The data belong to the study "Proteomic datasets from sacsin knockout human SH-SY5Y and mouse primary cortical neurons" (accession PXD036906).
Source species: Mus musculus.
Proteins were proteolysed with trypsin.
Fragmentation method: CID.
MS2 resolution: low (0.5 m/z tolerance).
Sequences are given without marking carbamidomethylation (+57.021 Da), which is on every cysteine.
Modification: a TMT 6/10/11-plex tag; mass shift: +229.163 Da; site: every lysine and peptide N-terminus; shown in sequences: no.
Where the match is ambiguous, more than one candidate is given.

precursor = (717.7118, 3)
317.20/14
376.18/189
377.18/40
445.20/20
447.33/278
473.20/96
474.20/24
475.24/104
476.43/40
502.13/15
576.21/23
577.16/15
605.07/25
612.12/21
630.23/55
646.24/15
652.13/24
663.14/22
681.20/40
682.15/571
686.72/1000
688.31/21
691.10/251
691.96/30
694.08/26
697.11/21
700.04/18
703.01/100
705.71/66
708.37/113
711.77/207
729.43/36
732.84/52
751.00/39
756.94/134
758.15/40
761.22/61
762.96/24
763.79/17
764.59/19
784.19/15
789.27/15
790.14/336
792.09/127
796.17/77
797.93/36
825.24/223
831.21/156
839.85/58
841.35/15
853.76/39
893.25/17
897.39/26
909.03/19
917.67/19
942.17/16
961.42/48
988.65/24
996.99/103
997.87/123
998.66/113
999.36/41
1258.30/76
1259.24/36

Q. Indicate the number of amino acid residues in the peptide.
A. 17 residues.

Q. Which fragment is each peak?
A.
m/z 376.18: y1
m/z 377.18: y1 M+1
m/z 447.33: y5(2+)
m/z 473.20: y2
m/z 502.13: b3
m/z 630.23: b4
m/z 711.77: precursor-H2O(3+)
m/z 732.84: y12(2+)
m/z 761.22: y13(2+)
m/z 825.24: y14(2+)
m/z 831.21: b15-H2O(2+) or b15-NH3(2+)
m/z 839.85: b15(2+)
m/z 841.35: b7
m/z 853.76: y15(2+)
m/z 999.36: b9

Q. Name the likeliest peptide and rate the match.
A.
1) SQGQGPGTGSGDTYRPK [99%]